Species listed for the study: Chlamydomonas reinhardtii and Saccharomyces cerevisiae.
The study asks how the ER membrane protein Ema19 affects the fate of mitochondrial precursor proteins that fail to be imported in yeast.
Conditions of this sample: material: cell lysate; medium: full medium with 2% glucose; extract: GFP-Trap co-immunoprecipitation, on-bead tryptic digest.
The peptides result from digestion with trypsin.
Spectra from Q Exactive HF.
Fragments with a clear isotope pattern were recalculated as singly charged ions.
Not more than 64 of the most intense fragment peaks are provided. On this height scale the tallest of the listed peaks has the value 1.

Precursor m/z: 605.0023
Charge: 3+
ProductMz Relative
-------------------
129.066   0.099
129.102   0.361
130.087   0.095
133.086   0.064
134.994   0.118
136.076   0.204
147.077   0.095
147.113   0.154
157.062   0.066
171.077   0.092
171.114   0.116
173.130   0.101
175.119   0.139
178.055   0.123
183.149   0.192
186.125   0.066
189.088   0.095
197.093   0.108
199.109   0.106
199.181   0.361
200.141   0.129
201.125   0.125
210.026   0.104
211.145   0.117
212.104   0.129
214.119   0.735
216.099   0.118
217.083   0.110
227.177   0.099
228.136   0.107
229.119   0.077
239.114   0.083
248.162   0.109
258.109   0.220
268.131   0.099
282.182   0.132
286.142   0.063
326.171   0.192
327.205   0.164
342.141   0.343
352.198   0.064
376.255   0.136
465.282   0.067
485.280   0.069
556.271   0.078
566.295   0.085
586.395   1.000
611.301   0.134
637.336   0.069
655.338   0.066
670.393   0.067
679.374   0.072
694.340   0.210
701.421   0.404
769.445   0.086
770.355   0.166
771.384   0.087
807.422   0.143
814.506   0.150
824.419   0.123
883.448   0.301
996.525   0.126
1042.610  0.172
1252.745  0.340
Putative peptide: SSTPTSPIDLIDPIKTK
Estimated confidence: very strong
Modified residues: none; Formula: C80H137N19O28; Theoretical neutral mass: 1811.9880 Da; Error: -1.6 ppm; Backbone bonds with an ion: 10 of 16; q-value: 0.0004; From protein: Phosphatidylinositol 4-kinase PIK1 (PIK1, P39104); Location: 231-247; Taxon: Saccharomyces cerevisiae; Neutral mass: 1811.985 Da; Residues whose order the peaks leave open: S1-T3, P4-T5, P7-I8, D9-L10, P13-I14
What each peak is: {"y1-H2O": 129.102, "y1-NH3": 130.087, "a2": 147.077, "y1": 147.113, "b2-H2O": 157.062, "y2": 248.162, "b3-H2O": 258.109, "STP-H2O internal": 268.131, "STP internal": 286.142, "PID internal": 326.171, "y3": 376.255, "y5": 586.395, "PTSPID internal": 611.301, "y12++": 670.393, "y6": 701.421, "y14++": 769.445, "b8": 771.384, "y7": 814.506, "y9": 1042.610, "y11": 1252.745}